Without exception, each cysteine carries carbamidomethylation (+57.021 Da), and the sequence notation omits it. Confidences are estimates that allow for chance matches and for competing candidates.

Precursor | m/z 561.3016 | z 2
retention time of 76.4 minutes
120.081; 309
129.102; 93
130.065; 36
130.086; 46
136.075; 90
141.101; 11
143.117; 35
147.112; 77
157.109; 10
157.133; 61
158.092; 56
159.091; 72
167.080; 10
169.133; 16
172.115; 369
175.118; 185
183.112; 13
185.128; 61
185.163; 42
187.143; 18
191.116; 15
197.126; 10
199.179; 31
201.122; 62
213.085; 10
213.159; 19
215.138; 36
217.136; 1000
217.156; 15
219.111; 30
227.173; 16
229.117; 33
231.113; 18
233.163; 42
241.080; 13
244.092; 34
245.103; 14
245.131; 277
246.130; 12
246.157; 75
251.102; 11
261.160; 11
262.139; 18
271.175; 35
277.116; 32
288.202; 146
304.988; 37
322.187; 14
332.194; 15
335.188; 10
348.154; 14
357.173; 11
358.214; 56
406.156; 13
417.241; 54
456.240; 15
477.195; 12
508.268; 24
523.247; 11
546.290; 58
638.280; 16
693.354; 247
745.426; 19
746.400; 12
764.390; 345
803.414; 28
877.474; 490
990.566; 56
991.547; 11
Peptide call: MILAFEELR
Estimated confidence: confident
Also possible: n/a
Precursor mass error: -5.7 ppm; Matched intensity: 70%; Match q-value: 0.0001; Species: Mus musculus; Observed mass: 1120.589 Da
Ion assignments: 120.08: immonium F, 157.11: y1-H2O, 157.13: int LA-CO, 158.09: y1-NH3, 175.12: y1, 185.13: int LA, 191.12: int AF-CO, 199.18: int IL-CO, 217.14: a2, 219.11: int AF, 227.17: int IL, 245.13: b2, 271.18: y2-NH3, 277.12: int FE, 288.20: y2, 332.19: int LAF, 348.15: int AFE, 358.21: b3, 406.16: int FEE, 417.24: y3, 477.20: int AFEE, 546.29: y4, 693.35: y5, 764.39: y6, 877.47: y7, 990.57: y8

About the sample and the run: The biological material was derived from Mus musculus. The sample: material: male germ cells; fraction: fraction 2. The digesting enzyme was trypsin. Mass spectrometer Q Exactive HF, fragmentation HCD.